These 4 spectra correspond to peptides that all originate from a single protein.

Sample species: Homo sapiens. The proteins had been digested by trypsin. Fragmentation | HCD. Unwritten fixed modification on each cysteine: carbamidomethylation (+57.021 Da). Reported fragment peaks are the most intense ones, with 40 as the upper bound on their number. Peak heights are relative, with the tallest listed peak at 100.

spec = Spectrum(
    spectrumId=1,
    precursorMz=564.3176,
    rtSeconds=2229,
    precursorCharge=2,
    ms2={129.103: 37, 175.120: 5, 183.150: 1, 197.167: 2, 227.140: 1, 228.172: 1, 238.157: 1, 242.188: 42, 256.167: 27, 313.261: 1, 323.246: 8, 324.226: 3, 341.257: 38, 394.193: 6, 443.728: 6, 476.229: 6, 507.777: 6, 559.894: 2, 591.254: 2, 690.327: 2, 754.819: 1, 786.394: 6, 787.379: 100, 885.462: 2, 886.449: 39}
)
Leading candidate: IKVPVDWN[Deamidated]R
Est. probability: 99%
Ions assigned: 175.12 -> y1 | 476.23 -> y3 | 591.25 -> y4 | 690.33 -> y5 | 787.38 -> y6 | 394.19 -> y6(2+) | 886.45 -> y7 | 443.73 -> y7(2+) | 507.78 -> y8(2+) | 242.19 -> b2 | 341.26 -> b3 | 323.25 -> b3-H2O | 313.26 -> a3 | 228.17 -> internal KV

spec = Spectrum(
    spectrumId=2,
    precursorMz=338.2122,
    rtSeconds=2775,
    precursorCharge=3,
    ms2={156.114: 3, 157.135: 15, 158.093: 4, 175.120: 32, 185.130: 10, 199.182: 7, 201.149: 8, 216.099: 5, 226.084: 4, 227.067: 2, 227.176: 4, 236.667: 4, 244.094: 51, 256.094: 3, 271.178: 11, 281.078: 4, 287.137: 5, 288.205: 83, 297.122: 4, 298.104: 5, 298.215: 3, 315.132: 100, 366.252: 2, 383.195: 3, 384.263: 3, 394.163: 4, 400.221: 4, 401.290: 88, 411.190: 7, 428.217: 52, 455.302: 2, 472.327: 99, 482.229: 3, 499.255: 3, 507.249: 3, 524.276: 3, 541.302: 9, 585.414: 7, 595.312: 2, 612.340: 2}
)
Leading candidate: NEALIALLR
Est. probability: 99%
Ions assigned: 175.12 -> y1 | 288.21 -> y2 | 401.29 -> y3 | 201.15 -> y3(2+) | 472.33 -> y4 | 236.67 -> y4(2+) | 585.41 -> y5 | 244.09 -> b2 | 315.13 -> b3 | 428.22 -> b4 | 541.30 -> b5 | 612.34 -> b6 | 158.09 -> y1-NH3 | 271.18 -> y2-NH3 | 384.26 -> y3-NH3 | 455.30 -> y4-NH3 | 226.08 -> b2-H2O | 227.07 -> b2-NH3 | 297.12 -> b3-H2O | 298.10 -> b3-NH3 | 411.19 -> b4-NH3 | 524.28 -> b5-NH3 | 595.31 -> b6-NH3 | 216.10 -> a2 | 287.14 -> a3 | 400.22 -> a4 | 157.14 -> internal AL-CO | 185.13 -> internal AL | 199.18 -> internal LI-CO | 227.18 -> internal LI | 298.22 -> internal ALI

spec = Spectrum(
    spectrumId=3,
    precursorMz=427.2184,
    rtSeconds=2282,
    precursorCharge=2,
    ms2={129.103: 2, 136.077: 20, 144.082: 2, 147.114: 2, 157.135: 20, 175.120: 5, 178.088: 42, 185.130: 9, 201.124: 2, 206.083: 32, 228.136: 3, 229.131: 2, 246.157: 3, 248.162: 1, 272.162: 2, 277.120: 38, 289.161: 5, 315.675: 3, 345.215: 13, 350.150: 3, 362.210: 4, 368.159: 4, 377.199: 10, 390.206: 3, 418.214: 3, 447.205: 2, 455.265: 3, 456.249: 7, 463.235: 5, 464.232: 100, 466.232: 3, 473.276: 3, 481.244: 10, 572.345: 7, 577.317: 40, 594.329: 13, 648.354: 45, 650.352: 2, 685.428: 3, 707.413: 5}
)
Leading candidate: [Acetyl]-YAISMAR
Est. probability: 99%
Ions assigned: 175.12 -> y1 | 246.16 -> y2 | 377.20 -> y3 | 464.23 -> y4 | 577.32 -> y5 | 289.16 -> y5(2+) | 648.35 -> y6 | 206.08 -> b1 | 277.12 -> b2 | 390.21 -> b3 | 229.13 -> y2-NH3 | 447.21 -> y4-NH3 | 315.68 -> y6-H2O(2+) | 178.09 -> a1 | 362.21 -> a3 | 418.21 -> p-H2O(2+) | 157.14 -> internal AI-CO | 185.13 -> internal AI | 201.12 -> internal IS | 272.16 -> internal AIS | 136.08 -> immonium Y

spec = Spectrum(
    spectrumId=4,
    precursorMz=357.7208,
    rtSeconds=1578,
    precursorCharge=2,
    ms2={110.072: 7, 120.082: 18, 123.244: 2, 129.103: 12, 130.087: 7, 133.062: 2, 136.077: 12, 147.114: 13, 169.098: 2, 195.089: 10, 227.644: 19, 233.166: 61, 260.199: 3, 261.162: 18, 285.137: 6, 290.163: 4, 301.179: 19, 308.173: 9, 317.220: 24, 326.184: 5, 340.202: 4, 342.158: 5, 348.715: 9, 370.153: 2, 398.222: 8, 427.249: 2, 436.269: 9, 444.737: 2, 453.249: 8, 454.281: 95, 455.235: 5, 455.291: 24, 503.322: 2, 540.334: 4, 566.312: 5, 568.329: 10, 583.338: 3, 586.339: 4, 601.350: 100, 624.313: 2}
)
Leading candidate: IFHGLK
Est. probability: 98%
Ions assigned: 147.11 -> y1 | 260.20 -> y2 | 317.22 -> y3 | 454.28 -> y4 | 227.64 -> y4(2+) | 601.35 -> y5 | 301.18 -> y5(2+) | 261.16 -> b2 | 398.22 -> b3 | 568.33 -> b5 | 129.10 -> y1-H2O | 130.09 -> y1-NH3 | 436.27 -> y4-H2O | 233.17 -> a2 | 540.33 -> a5 | 348.72 -> p-H2O(2+) | 195.09 -> internal HG | 285.14 -> internal FH | 308.17 -> internal HGL | 342.16 -> internal FHG | 110.07 -> immonium H | 120.08 -> immonium F

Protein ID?
Plastin-2 (LCP1, P13796).

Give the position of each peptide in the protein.
IFHGLK (77-82), NEALIALLR (245-253), IKVPVDWNR (433-441), YAISMAR (585-591).

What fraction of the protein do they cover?
Coverage 5% (31/627 residues).